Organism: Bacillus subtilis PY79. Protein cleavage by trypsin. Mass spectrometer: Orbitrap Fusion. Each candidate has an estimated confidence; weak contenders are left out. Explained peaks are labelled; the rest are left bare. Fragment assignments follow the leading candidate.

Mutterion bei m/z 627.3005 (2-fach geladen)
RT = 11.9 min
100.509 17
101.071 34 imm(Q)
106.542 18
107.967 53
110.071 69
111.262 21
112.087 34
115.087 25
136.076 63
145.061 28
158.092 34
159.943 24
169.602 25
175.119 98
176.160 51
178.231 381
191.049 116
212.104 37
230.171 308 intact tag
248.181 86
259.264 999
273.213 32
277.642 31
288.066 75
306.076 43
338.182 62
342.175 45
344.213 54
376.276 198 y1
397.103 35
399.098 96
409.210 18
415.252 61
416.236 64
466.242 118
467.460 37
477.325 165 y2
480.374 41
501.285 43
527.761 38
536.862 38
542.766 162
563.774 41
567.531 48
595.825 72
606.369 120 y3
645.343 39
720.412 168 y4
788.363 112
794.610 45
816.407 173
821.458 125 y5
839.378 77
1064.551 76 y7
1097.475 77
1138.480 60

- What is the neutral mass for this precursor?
  1252.586 Da, i.e. (m/z − 1.00728) × 2.

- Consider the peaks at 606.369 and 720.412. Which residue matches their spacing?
  The difference is 114.043, which corresponds to asparagine (N), residue mass 114.043.

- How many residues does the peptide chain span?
  Residues: 8.

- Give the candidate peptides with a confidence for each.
  * (ac)-M(ox)DQTNETK(tmt) | fairly confident

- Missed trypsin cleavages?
  There are none.